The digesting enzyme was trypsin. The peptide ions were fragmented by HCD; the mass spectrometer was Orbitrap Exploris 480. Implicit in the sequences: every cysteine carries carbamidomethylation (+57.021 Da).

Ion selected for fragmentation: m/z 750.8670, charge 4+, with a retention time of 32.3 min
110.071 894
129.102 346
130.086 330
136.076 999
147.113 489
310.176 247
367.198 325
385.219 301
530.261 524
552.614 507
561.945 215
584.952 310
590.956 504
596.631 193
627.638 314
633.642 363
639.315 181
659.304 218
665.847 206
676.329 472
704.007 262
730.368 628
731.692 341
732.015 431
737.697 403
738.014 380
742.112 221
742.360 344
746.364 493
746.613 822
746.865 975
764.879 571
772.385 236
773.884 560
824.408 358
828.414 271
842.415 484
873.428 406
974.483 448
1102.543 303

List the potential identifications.
VREPREPTHVEESHSQQTTLEYGYK
Certainty: secure

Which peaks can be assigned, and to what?
147.113 y1 | 310.176 y2 | 367.198 y3 | 530.261 y4 | 659.304 y5 | 772.385 y6 | 873.428 y7 | 974.483 y8 | 1102.543 y9 | 385.219 b3 | 665.847 b11^2+ | 730.368 b12^2+ | 773.884 b13^2+ | 842.415 b14^2+ | 561.945 b14^3+ | 590.956 b15^3+ | 633.642 b16^3+ | 676.329 b17^3+ | 824.408 b21^3+ | 129.102 y1-H2O | 130.086 y1-NH3 | 764.879 b13-H2O^2+ | 746.364 precursor-H2O^4+ | 746.613 precursor-NH3^4+ | 110.071 imm. H | 136.076 imm. Y | 746.865 precursor-NH3^4+ isotope